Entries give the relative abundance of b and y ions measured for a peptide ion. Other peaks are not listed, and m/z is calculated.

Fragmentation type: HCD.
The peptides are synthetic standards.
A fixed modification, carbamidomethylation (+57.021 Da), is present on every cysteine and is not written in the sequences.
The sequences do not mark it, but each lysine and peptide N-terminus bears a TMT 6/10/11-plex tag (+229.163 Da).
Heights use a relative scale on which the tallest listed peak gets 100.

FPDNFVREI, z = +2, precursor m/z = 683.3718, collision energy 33
[132.102, 2] <y(1)>
[261.145, 3] <y(2)>
[377.239, 100] <b(1)>
[417.246, 6] <y(3)>
[495.256, 3] <y(8)^2>
[516.314, 4] <y(4)>
[553.303, 38] <b(7)^2>
[589.318, 77] <b(3)>
[617.825, 18] <b(8)^2>
[663.382, 3] <y(5)>
[703.361, 24] <b(4)>
[777.425, 86] <y(6)>
[850.430, 29] <b(5)>
[892.452, 5] <y(7)>
[949.498, 12] <b(6)>
[989.505, 99] <y(8)>

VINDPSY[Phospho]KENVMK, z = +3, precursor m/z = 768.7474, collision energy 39
[329.239, 51] <b(1)>
[376.276, 40] <y(1)>
[442.323, 18] <b(2)>
[507.316, 18] <y(2)>
[556.366, 12] <b(3)>
[603.868, 4] <y(6)^2>
[606.385, 9] <y(3)>
[671.393, 100] <b(4)>
[720.428, 13] <y(4)>
[725.383, 3] <y(7)^2>
[728.386, 6] <b(8)^2>
[792.907, 4] <b(9)^2>
[817.425, 69] <y(9)^2>
[849.470, 9] <y(5)>
[849.929, 3] <b(10)^2>
[874.938, 3] <y(10)^2>
[931.960, 4] <y(11)^2>

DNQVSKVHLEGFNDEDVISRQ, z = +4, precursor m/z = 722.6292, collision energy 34
[147.076, 13] <y(1)>
[303.178, 3] <y(2)>
[345.197, 23] <b(1)>
[390.210, 21] <y(3)>
[456.266, 42] <b(8)^3>
[459.240, 4] <b(2)>
[493.961, 10] <b(9)^3>
[503.294, 34] <y(4)>
[536.975, 25] <b(10)^3>
[555.982, 27] <b(11)^3>
[565.832, 64] <b(6)^2>
[587.299, 22] <b(3)>
[602.362, 31] <y(5)>
[605.005, 5] <b(12)^3>
[615.366, 100] <b(7)^2>
[643.019, 10] <b(13)^3>
[681.362, 16] <b(14)^3>
[683.896, 45] <b(8)^2>
[686.367, 6] <b(4)>
[717.389, 31] <y(6)>
[724.376, 3] <b(15)^3>
[740.438, 8] <b(9)^2>
[762.718, 11] <b(16)^3>
[773.399, 3] <b(5)>
[804.959, 10] <b(10)^2>
[833.470, 8] <b(11)^2>
[846.432, 17] <y(7)>
[907.004, 2] <b(12)^2>
[961.458, 13] <y(8)>
[1021.539, 2] <b(14)^2>
[1075.501, 9] <y(9)>
[1143.574, 2] <b(16)^2>
[1222.570, 3] <y(10)>
[1279.591, 8] <y(11)>
[1408.634, 3] <y(12)>

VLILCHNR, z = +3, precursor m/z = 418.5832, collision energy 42
[175.119, 21] <y(1)>
[213.614, 6] <y(3)^2>
[289.162, 14] <y(2)>
[293.629, 3] <y(4)^2>
[329.239, 92] <b(1)>
[426.221, 18] <y(3)>
[442.323, 100] <b(2)>
[555.407, 26] <b(3)>
[586.251, 21] <y(4)>
[668.491, 3] <b(4)>
[699.336, 8] <y(5)>

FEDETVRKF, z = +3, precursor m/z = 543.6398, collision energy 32
[166.086, 3] <y(1)>
[377.239, 5] <b(1)>
[389.760, 3] <y(4)^2>
[440.284, 31] <y(5)^2>
[504.806, 100] <y(6)^2>
[506.281, 10] <b(2)>
[523.344, 20] <y(2)>
[553.788, 7] <b(7)^2>
[562.319, 10] <y(7)^2>
[621.308, 78] <b(3)>
[626.840, 10] <y(8)^2>
[750.351, 34] <b(4)>
[851.398, 17] <b(5)>
[950.467, 3] <b(6)>

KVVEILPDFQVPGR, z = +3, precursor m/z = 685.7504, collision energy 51
[165.100, 12] <y(3)^2>
[175.119, 45] <y(1)>
[232.140, 5] <y(2)>
[294.218, 60] <b(1)^2>
[329.193, 61] <y(3)>
[343.752, 75] <b(2)^2>
[393.286, 63] <b(3)^2>
[428.262, 13] <y(4)>
[457.807, 100] <b(4)^2>
[514.349, 15] <b(5)^2>
[556.320, 5] <y(5)>
[570.891, 4] <b(6)^2>
[587.428, 39] <b(1)>
[686.497, 18] <b(2)>
[703.389, 36] <y(6)>
[785.565, 13] <b(3)>
[818.416, 6] <y(7)>
[914.608, 18] <b(4)>
[915.468, 6] <y(8)>
[1027.692, 3] <b(5)>

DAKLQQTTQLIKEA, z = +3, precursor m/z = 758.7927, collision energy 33
[345.197, 56] <b(1)>
[387.250, 23] <b(3)^2>
[416.234, 9] <b(2)>
[443.792, 35] <b(4)^2>
[507.821, 81] <b(5)^2>
[571.850, 80] <b(6)^2>
[576.355, 73] <y(3)>
[622.374, 58] <b(7)^2>
[672.898, 46] <b(8)^2>
[689.440, 61] <y(4)>
[736.927, 100] <b(9)^2>
[773.492, 9] <b(3)>
[793.469, 63] <b(10)^2>
[802.524, 42] <y(5)>
[850.011, 18] <b(11)^2>
[886.576, 7] <b(4)>
[930.072, 4] <y(12)^2>
[930.582, 24] <y(6)>
[965.591, 19] <y(13)^2>
[1031.630, 24] <y(7)>
[1132.677, 17] <y(8)>
[1142.693, 5] <b(6)>
[1243.741, 5] <b(7)>
[1260.736, 12] <y(9)>
[1388.795, 5] <y(10)>
[1472.847, 2] <b(9)>
[1501.879, 2] <y(11)>
[1585.931, 3] <b(10)>
[1699.015, 2] <b(11)>

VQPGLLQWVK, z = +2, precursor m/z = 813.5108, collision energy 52
[329.239, 100] <b(1)>
[376.276, 34] <y(1)>
[457.297, 53] <b(2)>
[475.344, 13] <y(2)>
[508.329, 2] <y(6)^2>
[554.350, 3] <b(3)>
[611.371, 19] <b(4)>
[661.423, 4] <y(3)>
[724.456, 9] <b(5)>
[837.540, 1] <b(6)>

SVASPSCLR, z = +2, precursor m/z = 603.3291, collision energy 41
[175.119, 86] <y(1)>
[288.203, 16] <y(2)>
[317.202, 62] <b(1)>
[416.271, 38] <b(2)>
[448.234, 6] <y(3)>
[487.308, 60] <b(3)>
[535.266, 3] <y(4)>
[574.340, 100] <b(4)>
[632.318, 27] <y(5)>
[671.393, 2] <b(5)>
[719.350, 18] <y(6)>
[758.425, 30] <b(6)>
[790.388, 36] <y(7)>
[889.456, 23] <y(8)>
[918.455, 17] <b(7)>

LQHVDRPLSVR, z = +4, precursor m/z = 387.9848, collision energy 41
[175.119, 66] <y(1)>
[274.187, 8] <y(2)>
[286.182, 8] <y(5)^2>
[304.690, 9] <b(3)^2>
[343.254, 100] <b(1)>
[354.224, 1] <b(4)^2>
[360.209, 2] <y(9)^3>
[361.219, 35] <y(3)>
[364.232, 38] <y(6)^2>
[411.737, 5] <b(5)^2>
[421.746, 16] <y(7)^2>
[471.313, 71] <b(2)>
[474.303, 21] <y(4)>
[539.809, 6] <y(9)^2>
[571.356, 69] <y(5)>
[608.372, 12] <b(3)>
[638.372, 1] <b(9)^2>
[822.467, 2] <b(5)>

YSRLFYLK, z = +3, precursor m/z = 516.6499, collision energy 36
[245.184, 3] <y(2)^2>
[318.687, 39] <b(3)^2>
[326.715, 3] <y(3)^2>
[375.229, 3] <b(4)^2>
[376.276, 95] <y(1)>
[393.234, 13] <b(1)>
[448.763, 11] <b(5)^2>
[480.266, 10] <b(2)>
[489.360, 100] <y(2)>
[530.295, 12] <b(6)^2>
[534.842, 3] <y(6)^2>
[578.358, 10] <y(7)^2>
[586.837, 15] <b(7)^2>
[652.423, 66] <y(3)>
[799.492, 29] <y(4)>
[896.519, 3] <b(5)>
[912.576, 17] <y(5)>
[1059.583, 4] <b(6)>
[1172.667, 5] <b(7)>

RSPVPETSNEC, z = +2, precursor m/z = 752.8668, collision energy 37
[179.048, 59] <y(1)>
[308.091, 15] <y(2)>
[383.742, 14] <b(5)^2>
[386.271, 25] <b(1)>
[422.134, 11] <y(3)>
[448.264, 59] <b(6)^2>
[473.303, 14] <b(2)>
[498.787, 24] <b(7)^2>
[509.166, 6] <y(4)>
[542.303, 38] <b(8)^2>
[570.356, 8] <b(3)>
[599.325, 80] <b(9)^2>
[610.214, 7] <y(5)>
[663.846, 86] <b(10)^2>
[669.424, 100] <b(4)>
[836.309, 41] <y(7)>
[895.520, 25] <b(6)>
[996.568, 7] <b(7)>
[1083.600, 7] <b(8)>
[1197.642, 13] <b(9)>
[1326.685, 5] <b(10)>

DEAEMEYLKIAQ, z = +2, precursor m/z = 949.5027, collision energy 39
[147.076, 11] <y(1)>
[218.114, 6] <y(2)>
[345.197, 98] <b(1)>
[474.240, 87] <b(2)>
[545.277, 53] <b(3)>
[674.319, 100] <b(4)>
[688.456, 32] <y(4)>
[784.408, 71] <b(9)^2>
[801.540, 11] <y(5)>
[805.360, 46] <b(5)>
[840.950, 19] <b(10)^2>
[876.468, 8] <b(11)^2>
[934.403, 98] <b(6)>
[964.603, 10] <y(6)>
[1093.646, 4] <y(7)>
[1097.466, 58] <b(7)>
[1210.550, 29] <b(8)>
[1224.686, 4] <y(8)>